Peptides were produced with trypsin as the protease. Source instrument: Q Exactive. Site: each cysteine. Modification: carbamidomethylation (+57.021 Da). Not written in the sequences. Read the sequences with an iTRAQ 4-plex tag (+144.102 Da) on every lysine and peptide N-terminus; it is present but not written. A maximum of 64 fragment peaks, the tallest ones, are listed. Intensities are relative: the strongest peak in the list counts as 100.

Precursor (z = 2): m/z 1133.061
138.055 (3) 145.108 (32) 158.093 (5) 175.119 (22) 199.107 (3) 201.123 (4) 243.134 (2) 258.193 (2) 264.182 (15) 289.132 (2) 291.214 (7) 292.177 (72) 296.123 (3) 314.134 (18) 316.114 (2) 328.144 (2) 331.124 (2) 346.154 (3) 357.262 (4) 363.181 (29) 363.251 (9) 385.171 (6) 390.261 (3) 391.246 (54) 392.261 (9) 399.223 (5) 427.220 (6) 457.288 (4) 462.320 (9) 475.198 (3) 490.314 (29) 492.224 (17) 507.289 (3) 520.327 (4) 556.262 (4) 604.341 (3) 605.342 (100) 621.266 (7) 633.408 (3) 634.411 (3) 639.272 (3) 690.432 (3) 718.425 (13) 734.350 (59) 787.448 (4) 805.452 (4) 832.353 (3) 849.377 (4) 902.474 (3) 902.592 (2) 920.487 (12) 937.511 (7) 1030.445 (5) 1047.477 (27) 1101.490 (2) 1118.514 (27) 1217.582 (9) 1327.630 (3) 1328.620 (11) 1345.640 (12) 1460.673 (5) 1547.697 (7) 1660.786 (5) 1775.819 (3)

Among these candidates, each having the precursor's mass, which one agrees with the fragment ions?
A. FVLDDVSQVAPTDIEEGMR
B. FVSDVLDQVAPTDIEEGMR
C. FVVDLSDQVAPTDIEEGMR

C, sequence FVVDLSDQVAPTDIEEGMR. The number of matched b and y ions is 13 for A, 15 for B and 21 for C.

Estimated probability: 0.99
Ion assignments: 175.119 = y1 | 363.181 = y3 | 492.224 = y4 | 621.266 = y5 | 734.350 = y6 | 849.377 = y7 | 1047.477 = y9 | 1118.514 = y10 | 1217.582 = y11 | 1345.640 = y12 | 1460.673 = y13 | 1547.697 = y14 | 1660.786 = y15 | 1775.819 = y16 | 292.177 = b1 | 391.246 = b2 | 490.314 = b3 | 605.342 = b4 | 718.425 = b5 | 805.452 = b6 | 920.487 = b7 | 158.093 = y1-NH3 | 289.132 = y2-NH3 | 346.154 = y3-NH3 | 475.198 = y4-NH3 | 832.353 = y7-NH3 | 1030.445 = y9-NH3 | 1101.490 = y10-NH3 | 1327.630 = y12-H2O | 1328.620 = y12-NH3 | 787.448 = b6-H2O | 902.474 = b7-H2O | 264.182 = a1 | 363.251 = a2 | 462.320 = a3 | 690.432 = a5 | 199.107 = int. PT | 201.123 = int. LS | 243.134 = int. IE | 296.123 = int. PTD-H2O | 314.134 = int. PTD | 316.114 = int. EEG | 331.124 = int. SDQ | 385.171 = int. APTD | 427.220 = int. PTDI | 556.262 = int. PTDIE | 145.108 = intact tag